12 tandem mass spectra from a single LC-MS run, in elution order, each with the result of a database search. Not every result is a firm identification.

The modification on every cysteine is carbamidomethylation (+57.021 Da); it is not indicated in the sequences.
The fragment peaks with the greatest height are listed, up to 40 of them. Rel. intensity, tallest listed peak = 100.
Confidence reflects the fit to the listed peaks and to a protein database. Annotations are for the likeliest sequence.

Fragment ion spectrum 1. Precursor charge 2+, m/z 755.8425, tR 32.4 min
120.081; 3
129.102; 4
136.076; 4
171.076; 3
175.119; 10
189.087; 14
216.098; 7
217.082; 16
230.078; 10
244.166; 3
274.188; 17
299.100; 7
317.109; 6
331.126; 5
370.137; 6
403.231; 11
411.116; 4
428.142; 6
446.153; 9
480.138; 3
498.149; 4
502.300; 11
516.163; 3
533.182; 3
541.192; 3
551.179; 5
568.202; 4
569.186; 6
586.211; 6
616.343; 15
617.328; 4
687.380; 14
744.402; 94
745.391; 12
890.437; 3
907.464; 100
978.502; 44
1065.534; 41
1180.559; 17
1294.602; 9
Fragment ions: y1 175.119 | y2 274.188 | y3 403.231 | y4 502.300 | y5 616.343 | y6 687.380 | y7 744.402 | y8 907.464 | y9 978.502 | y10 1065.534 | y11 1180.559 | y12 1294.602 | b2 217.082 | b3 331.126 | b4 446.153 | b5 533.182 | y8-NH3 890.437 | b4-H2O 428.142 | b5-NH3 516.163 | b6-H2O 586.211 | a2 189.087 | int(ND) 230.078 | int(NDS-H2O) 299.100 | int(NDS) 317.109 | Imm-Y 136.076
Likeliest peptide: SQ[Deamidated]NDSAYGANVEVR
Probability: 98%
Runners-up: n/a
Formula: C61H95N19O26

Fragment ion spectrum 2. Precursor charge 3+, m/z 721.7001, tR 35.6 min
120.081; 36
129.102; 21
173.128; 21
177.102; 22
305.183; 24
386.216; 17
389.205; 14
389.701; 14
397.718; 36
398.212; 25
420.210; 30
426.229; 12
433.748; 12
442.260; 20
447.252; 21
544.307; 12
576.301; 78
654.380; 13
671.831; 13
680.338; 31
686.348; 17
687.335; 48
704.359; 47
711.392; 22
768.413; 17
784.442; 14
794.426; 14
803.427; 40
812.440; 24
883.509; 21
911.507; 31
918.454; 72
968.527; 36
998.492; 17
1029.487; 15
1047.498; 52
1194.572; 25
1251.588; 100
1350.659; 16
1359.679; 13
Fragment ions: y3 305.183 | y4 420.210 | y6 576.301 | y7 704.359 | y8 803.427 | y9 918.454 | y10 1047.498 | y11 1194.572 | y12 1251.588 | y13 1350.659 | b6 711.392 | b7 812.440 | b8 911.507 | b9 968.527 | b12 1359.679 | b12++ 680.338 | y1-H2O 129.102 | y7-H2O 686.348 | y7-NH3 687.335 | y10-H2O 1029.487 | b7-H2O 794.426 | b7-H2O++ 397.718 | b7-NH3++ 398.212 | b8-H2O++ 447.252 | b12-NH3++ 671.831 | a7 784.442 | a8 883.509 | Imm-F 120.081
Likeliest peptide: RKPNSQTVGFEDVQGVDSAK via the M+1 peak
Probability: 99%
Runners-up: n/a
Formula: C91H148N28O33

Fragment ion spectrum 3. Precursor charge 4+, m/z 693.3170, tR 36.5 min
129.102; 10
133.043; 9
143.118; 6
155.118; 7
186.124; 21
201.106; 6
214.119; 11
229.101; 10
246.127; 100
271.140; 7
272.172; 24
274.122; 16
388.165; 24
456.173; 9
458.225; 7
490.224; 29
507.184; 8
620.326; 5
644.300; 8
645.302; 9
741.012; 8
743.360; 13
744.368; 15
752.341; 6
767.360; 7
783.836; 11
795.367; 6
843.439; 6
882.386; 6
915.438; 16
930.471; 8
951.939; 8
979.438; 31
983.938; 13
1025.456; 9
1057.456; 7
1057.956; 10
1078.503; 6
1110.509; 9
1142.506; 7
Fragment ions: y5 620.326 | y6 767.360 | y7 882.386 | y8 979.438 | y8++ 490.224 | y18++ 1057.456 | y20++ 1142.506 | b2 274.122 | b3 388.165 | y1-H2O 129.102 | y8-CH4SO 915.438 | y8-CH4SO++ 458.225 | y18-CH4SO++ 1025.456 | y20-CH4SO++ 1110.509 | a1 133.043 | a2 246.127 | int(NV-CO) 186.124 | int(NV) 214.119 | int(NVG) 271.140 | y18++ isotope 1057.956
Likeliest peptide: CINVGLMGQSKPVEM[Dioxidation]DPDM[Oxidation]SEKEK
Probability: 25%
Runners-up: CINVGLM[Dioxidation]GQSKPVEMDPDM[Oxidation]SEKEK - 15%

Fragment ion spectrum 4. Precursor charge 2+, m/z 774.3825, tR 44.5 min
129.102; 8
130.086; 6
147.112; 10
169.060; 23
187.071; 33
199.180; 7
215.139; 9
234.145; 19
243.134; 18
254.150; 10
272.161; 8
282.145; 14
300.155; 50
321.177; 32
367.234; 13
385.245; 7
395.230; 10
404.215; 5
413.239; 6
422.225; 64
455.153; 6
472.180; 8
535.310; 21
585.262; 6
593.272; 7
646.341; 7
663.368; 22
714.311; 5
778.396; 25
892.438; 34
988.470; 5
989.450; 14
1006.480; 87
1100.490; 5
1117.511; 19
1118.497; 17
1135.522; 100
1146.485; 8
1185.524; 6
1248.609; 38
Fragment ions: y1 147.112 | y2 234.145 | y3 321.177 | y4 422.225 | y5 535.310 | y6 663.368 | y7 778.396 | y8 892.438 | y9 1006.480 | y10 1135.522 | y11 1248.609 | b2 187.071 | b3 300.155 | b4 413.239 | y1-H2O 129.102 | y1-NH3 130.086 | y4-H2O 404.215 | y6-NH3 646.341 | y9-H2O 988.470 | y9-NH3 989.450 | y10-H2O 1117.511 | y10-NH3 1118.497 | b2-H2O 169.060 | b3-H2O 282.145 | b4-H2O 395.230 | a3 272.161 | a4 385.245 | int(IT) 215.139 | int(LE) 243.134 | int(NNN[Deamidated]Q) 472.180
Likeliest peptide: EGLLENNN[Deamidated]QITSSK
Probability: 98%
Runners-up: n/a
Formula: C63H106N18O27

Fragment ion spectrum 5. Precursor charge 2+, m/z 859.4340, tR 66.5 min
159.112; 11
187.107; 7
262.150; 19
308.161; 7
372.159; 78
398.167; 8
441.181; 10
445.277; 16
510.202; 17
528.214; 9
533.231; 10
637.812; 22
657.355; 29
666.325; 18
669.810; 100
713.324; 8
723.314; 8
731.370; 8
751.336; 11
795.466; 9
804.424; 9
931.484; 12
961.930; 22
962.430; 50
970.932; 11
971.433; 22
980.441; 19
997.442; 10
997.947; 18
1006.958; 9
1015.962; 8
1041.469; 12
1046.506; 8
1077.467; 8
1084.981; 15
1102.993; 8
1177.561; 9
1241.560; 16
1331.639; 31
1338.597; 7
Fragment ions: y6 731.370 | y8 931.484 | y9 1046.506 | y12 1331.639 | y12++ 666.325 | b2 187.107 | a2 159.112
Likeliest peptide: SVLSPSTN[Deamidated]SLVDDQVR
Probability: 85%
Runners-up: n/a
Formula: C71H120N20O29

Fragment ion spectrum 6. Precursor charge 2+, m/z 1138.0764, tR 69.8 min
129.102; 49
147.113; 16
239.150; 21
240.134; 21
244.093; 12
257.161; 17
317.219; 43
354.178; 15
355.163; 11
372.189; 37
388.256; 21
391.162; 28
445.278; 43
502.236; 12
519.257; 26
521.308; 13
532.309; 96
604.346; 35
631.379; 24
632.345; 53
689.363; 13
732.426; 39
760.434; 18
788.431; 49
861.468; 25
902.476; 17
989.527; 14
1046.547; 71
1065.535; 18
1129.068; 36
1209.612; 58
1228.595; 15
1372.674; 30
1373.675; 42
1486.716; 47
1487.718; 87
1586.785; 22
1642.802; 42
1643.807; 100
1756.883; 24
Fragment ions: y1 147.113 | y3 317.219 | y4 388.256 | y5 445.278 | y6 532.309 | y7 631.379 | y8 732.426 | y9 861.468 | y10 989.527 | y11 1046.547 | y12 1209.612 | y13 1372.674 | y14 1486.716 | y16 1642.802 | b2 257.161 | b3 372.189 | b4 519.257 | b5 632.345 | b6 689.363 | b7 788.431 | b8 902.476 | b9 1065.535 | b10 1228.595 | y1-H2O 129.102 | b2-H2O 239.150 | b2-NH3 240.134 | b3-H2O 354.178 | b3-NH3 355.163 | a5 604.346 | a7 760.434 | parent-NH3++ 1129.068 | int(QD) 244.093 | int(QDF) 391.162 | y13 isotope 1373.675 | y14 isotope 1487.718 | y16 isotope 1643.807
Likeliest peptide: KQDFIGVNYYGQETVSGAGLK via the M+1 peak
Probability: 99%
Runners-up: n/a
Formula: C102H156N26O33

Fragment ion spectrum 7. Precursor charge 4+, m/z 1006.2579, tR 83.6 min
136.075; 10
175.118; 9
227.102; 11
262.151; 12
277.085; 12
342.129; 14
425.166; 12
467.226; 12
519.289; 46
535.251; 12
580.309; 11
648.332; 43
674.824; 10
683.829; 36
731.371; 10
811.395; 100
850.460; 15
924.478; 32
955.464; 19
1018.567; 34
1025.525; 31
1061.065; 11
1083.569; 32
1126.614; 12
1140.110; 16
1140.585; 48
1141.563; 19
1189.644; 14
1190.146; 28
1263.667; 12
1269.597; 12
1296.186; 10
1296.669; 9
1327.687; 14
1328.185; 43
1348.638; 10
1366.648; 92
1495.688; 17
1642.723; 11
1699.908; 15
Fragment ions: y1 175.118 | y2 262.151 | y5 519.289 | y6 648.332 | y7 811.395 | y8 924.478 | y9 1025.525 | y11 1269.597 | y12 1366.648 | y12++ 683.829 | y13 1495.688 | y14 1642.723 | b5 535.251 | b9 1018.567 | b16 1699.908 | b16++ 850.460 | b21++ 1083.569 | b22++ 1140.110 | b23++ 1189.644 | b25++ 1327.687 | y12-H2O 1348.638 | y12-H2O++ 674.824 | b7-H2O 731.371 | int(EP) 227.102 | int(M[Oxidation]E) 277.085 | int(PED) 342.129 | int(PPTGN) 467.226 | int(PPTGNI) 580.309 | Imm-Y 136.075 | b23++ isotope 1190.146 | b25++ isotope 1328.185
Likeliest peptide: SGINYTIIRPGGLKNDPPTGNIVM[Oxidation]EPEDTLYEGSISR via the M+2 peak
Probability: 90%
Runners-up: n/a
Formula: C174H279N47O60S

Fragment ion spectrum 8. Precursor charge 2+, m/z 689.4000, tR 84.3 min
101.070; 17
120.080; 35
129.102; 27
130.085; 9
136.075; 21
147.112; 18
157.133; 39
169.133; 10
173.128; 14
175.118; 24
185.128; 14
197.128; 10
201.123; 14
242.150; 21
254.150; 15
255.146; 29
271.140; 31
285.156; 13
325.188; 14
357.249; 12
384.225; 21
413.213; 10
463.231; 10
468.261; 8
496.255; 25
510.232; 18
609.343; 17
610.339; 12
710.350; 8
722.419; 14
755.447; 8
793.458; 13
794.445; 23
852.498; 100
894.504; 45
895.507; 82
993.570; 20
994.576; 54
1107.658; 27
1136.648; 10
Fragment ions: y1 175.118 | y5 609.343 | y6 722.419 | y7 793.458 | y8 894.504 | y9 993.570 | b3 271.140 | b4 384.225 | Imm-Q 101.070 | Imm-F 120.080 | y8 isotope 895.507 | y9 isotope 994.576
Likeliest peptide: AAQLVTALSFTVR via the M+1 peak
Probability: 99%
Runners-up: n/a
Formula: C62H105N17O18

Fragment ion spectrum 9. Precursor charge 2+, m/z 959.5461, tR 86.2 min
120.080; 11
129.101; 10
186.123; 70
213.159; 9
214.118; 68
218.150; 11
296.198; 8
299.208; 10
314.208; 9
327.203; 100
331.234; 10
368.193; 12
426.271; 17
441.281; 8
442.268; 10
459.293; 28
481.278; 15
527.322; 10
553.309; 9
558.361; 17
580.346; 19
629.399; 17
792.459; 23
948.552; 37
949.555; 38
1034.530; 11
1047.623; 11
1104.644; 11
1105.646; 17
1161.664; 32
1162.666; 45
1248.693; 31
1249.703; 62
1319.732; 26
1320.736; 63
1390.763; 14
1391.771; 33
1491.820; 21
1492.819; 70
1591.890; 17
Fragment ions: y2 218.150 | y3 331.234 | y4 459.293 | y5 558.361 | y6 629.399 | y7 792.459 | y9 948.552 | y10 1047.623 | y11 1104.644 | y12 1161.664 | y13 1248.693 | y14 1319.732 | y15 1390.763 | y16 1491.820 | b2 214.118 | b3 327.203 | b4 426.271 | b5 527.322 | y1-H2O 129.101 | y3-NH3 314.208 | y4-H2O 441.281 | y4-NH3 442.268 | b6-H2O 580.346 | a2 186.123 | a3 299.208 | int(VL) 213.159 | y9 isotope 949.555 | y11 isotope 1105.646 | y12 isotope 1162.666 | y13 isotope 1249.703 | y14 isotope 1320.736 | y15 isotope 1391.771 | y16 isotope 1492.819
Likeliest peptide: NVLVTAASGGVGVYAVQLAK via the M+1 peak
Probability: 99%
Runners-up: n/a
Formula: C86H145N23O26

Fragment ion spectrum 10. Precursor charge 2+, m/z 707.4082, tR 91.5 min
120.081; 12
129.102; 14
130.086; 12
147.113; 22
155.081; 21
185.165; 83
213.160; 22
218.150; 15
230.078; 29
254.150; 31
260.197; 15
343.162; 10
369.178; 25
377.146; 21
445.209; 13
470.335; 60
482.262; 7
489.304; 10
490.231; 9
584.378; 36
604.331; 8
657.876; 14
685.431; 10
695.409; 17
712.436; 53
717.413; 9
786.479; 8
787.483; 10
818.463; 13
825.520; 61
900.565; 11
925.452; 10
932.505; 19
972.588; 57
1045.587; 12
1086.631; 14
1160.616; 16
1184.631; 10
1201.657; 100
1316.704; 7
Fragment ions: y1 147.113 | y2 260.197 | y4 470.335 | y5 584.378 | y6 712.436 | y7 825.520 | y8 972.588 | y9 1086.631 | y10 1201.657 | y11++ 657.876 | b2 213.160 | y1-H2O 129.102 | y1-NH3 130.086 | y6-NH3 695.409 | y10-NH3 1184.631 | a2 185.165 | int(N[Deamidated]N) 230.078 | int(LN[Deamidated]N) 343.162 | int(N[Deamidated]NF) 377.146 | int(LN[Deamidated]NF) 490.231 | Imm-F 120.081
Likeliest peptide: VLN[Deamidated]NFLQNPLLK
Probability: 95%
Runners-up: n/a
Formula: C66H108N16O18

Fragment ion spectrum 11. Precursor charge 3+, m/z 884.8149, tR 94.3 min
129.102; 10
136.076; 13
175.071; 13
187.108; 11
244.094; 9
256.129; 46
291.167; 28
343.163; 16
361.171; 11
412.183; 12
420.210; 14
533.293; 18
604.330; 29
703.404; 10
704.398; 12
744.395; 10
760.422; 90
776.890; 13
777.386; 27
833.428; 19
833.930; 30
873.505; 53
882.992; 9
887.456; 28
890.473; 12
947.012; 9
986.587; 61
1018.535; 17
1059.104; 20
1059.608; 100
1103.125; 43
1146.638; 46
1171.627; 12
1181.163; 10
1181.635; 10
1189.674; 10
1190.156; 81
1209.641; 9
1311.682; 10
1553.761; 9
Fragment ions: y3 291.167 | y4 420.210 | y5 533.293 | y6 604.330 | y7 703.404 | y8 760.422 | y9 873.505 | y10 986.587 | y17++ 882.992 | y20++ 1059.104 | b2 175.071 | b4 361.171 | b9 887.456 | b15++ 776.890 | b16++ 833.428 | b24++ 1209.641 | y1-H2O 129.102 | b3-H2O 256.129 | b4-H2O 343.163 | int(SV) 187.108 | int(EN) 244.094 | b15++ isotope 777.386 | b16++ isotope 833.930 | y20++ isotope 1059.608
Likeliest peptide: SSVSSSPVRPPLDENILLGVALEGSK via the M+1 peak
Probability: 80%
Runners-up: SSVSSSPVRPPLDEN[Deamidated]ILLGVALEGSK - 20%

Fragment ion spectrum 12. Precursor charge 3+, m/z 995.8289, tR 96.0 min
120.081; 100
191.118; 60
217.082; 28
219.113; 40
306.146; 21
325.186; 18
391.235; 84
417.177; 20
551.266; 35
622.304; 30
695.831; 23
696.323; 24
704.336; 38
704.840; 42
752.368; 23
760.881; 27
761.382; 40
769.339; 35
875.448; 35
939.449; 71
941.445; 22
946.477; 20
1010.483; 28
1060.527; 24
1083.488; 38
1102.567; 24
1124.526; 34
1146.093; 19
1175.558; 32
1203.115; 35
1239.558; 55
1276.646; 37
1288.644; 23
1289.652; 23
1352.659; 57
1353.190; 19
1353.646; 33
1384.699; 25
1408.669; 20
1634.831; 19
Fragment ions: y3 391.235 | y4 551.266 | y5 622.304 | y6 769.339 | y8 939.449 | y9 1010.483 | y10 1124.526 | y11 1239.558 | b2 219.113 | b3 306.146 | b10 1083.488 | b13++ 704.336 | b14++ 760.881 | y8-CH4SO 875.448 | y10-CH4SO 1060.527 | y11-CH4SO 1175.558 | y12-CH4SO 1288.644 | b4-H2O 417.177 | b13-NH3++ 695.831 | b14-NH3++ 752.368 | a2 191.118 | int(SE) 217.082 | int(PLN) 325.186 | Imm-F 120.081 | b13++ isotope 704.840 | b14++ isotope 761.382 | y12-CH4SO isotope 1289.652
Likeliest peptide: FASEFNSSGRPLNILIN[Deamidated]NAGIM[Oxidation]ACPFK
Probability: 90%
Runners-up: FASEFNSSGRPLNILINN[Deamidated]AGIM[Oxidation]ACPFK - 5%
Formula: C132H205N35O40S2

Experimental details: Sample organism: Lathyrus oleraceus. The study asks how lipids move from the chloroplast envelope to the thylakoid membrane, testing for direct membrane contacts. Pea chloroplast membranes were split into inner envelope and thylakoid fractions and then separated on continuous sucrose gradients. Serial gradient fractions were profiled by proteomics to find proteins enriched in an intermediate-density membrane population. The sample: material: chloroplast membrane fraction; extract: sucrose gradient membrane fraction, in-gel tryptic digest. Cleaved with trypsin. Instrument for these spectra: Orbitrap Eclipse.